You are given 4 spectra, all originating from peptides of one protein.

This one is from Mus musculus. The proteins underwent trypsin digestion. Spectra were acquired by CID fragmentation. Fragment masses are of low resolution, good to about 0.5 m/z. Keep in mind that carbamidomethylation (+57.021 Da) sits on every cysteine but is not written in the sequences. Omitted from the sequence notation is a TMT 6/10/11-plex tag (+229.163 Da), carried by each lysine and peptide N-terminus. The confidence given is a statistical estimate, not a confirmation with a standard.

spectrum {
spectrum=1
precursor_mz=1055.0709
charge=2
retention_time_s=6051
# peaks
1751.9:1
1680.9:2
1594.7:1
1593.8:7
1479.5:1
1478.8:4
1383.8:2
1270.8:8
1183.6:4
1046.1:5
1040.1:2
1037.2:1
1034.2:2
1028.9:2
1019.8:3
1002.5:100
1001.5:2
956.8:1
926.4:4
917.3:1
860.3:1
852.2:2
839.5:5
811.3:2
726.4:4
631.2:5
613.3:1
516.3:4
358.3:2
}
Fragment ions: 631.2 y5; 860.3 y7; 1183.6 y10; 1270.8 y11; 1593.8 y14; 1680.9 y15; 1751.9 y16; 516.3 b3; 726.4 b5; 839.5 b6; 926.4 b7; 1046.1 p-H2O 2+; 1594.7 y14 iso1
Putative peptide: QASPLISPLLNDQACPR (confident, 99%)

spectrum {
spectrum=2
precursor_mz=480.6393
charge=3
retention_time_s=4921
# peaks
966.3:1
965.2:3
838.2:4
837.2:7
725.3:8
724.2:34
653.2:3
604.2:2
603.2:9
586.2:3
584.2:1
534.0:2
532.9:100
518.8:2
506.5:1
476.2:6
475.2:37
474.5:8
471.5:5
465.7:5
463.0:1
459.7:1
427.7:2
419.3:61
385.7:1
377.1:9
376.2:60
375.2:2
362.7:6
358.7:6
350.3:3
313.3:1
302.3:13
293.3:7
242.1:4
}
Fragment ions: 376.2 y1; 475.2 y2; 603.2 y3; 302.3 y3 2+; 358.7 y4 2+; 653.2 b3; 724.2 b4; 362.7 b4 2+; 837.2 b5; 419.3 b5 2+; 532.9 b7 2+; 586.2 y3-NH3; 377.1 y1 iso1; 476.2 y2 iso1; 604.2 y3 iso1; 725.3 b4 iso1; 838.2 b5 iso1
Putative peptide: YLFALQVK (confident, 99%)

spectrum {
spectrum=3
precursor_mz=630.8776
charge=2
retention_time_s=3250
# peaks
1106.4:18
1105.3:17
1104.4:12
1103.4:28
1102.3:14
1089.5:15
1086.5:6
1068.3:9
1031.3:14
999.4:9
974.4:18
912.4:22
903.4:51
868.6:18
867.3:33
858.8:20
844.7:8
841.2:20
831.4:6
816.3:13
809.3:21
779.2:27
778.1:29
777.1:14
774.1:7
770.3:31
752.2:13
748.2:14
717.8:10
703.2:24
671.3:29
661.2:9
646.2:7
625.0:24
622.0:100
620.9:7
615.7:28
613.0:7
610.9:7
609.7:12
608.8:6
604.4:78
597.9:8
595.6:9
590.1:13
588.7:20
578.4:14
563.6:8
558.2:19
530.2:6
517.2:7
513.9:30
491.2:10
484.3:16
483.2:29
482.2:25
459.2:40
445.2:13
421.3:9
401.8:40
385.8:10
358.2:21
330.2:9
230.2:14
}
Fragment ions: 491.2 y5; 590.1 y6; 703.2 y7; 816.3 y8; 903.4 y9; 358.2 b1; 445.2 b2; 558.2 b3; 671.3 b4; 770.3 b5; 912.4 b7; 999.4 b8; 1086.5 b9; 530.2 a3; 622.0 p-H2O 2+
Putative peptide: QSIIVAASSR (confident, 99%)

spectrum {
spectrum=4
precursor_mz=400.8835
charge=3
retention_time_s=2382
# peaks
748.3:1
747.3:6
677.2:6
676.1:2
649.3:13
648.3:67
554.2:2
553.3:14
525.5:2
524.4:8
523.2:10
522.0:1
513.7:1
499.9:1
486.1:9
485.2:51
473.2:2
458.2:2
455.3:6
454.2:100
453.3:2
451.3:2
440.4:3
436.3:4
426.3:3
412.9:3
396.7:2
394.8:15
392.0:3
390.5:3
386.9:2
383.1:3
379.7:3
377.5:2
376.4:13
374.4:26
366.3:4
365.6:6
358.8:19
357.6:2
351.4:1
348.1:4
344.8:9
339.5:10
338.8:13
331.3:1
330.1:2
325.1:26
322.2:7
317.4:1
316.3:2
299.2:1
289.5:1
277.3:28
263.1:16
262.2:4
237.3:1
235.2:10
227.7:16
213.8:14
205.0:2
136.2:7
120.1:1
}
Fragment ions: 322.2 y2; 485.2 y3; 648.3 y4; 325.1 y4 2+; 747.3 y5; 374.4 y5 2+; 454.2 b2; 227.7 b2 2+; 553.3 b3; 277.3 b3 2+; 358.8 b4 2+; 436.3 b2-H2O; 426.3 a2; 394.8 p-H2O 3+; 136.2 imm(Y); 455.3 b2 iso1; 486.1 y3 iso1; 554.2 b3 iso1; 649.3 y4 iso1; 748.3 y5 iso1
Putative peptide: SHVYYFR (confident, 99%)

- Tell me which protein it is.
  FERM, ARHGEF and pleckstrin domain-containing protein 1 (Farp1, F8VPU2).

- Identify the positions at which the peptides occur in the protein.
  YLFALQVK (134-141), QASPLISPLLNDQACPR (510-526), QSIIVAASSR (835-844), SHVYYFR (1007-1013).

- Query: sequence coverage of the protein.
  42 of 1048 residues; coverage 4%.